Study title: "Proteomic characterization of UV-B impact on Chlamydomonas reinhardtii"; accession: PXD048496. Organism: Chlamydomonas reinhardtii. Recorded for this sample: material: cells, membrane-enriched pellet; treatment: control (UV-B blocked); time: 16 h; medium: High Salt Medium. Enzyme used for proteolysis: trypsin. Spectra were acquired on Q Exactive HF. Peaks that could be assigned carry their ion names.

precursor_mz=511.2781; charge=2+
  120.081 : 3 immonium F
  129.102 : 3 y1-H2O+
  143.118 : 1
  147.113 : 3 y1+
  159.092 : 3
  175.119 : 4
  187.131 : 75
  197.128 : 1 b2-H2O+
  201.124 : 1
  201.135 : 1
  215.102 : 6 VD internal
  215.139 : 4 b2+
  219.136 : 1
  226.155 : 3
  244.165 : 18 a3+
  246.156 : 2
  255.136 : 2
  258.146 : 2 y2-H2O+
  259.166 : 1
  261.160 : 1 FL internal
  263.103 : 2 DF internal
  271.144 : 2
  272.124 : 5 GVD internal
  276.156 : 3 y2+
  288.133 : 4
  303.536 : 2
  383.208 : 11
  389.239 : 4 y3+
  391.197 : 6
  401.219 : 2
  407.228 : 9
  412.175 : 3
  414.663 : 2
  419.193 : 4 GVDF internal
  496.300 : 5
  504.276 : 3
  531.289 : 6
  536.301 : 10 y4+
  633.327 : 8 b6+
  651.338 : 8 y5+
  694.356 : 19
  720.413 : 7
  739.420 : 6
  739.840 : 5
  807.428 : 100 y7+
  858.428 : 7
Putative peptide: TIGVDFLEK
Estimated confidence: 90%
Matched intensity: 49%
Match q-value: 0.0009
Taxon: Chlamydomonas reinhardtii
Precursor neutral mass: 1020.542 Da
Stretches of unproven order: T1-I2, G3-V4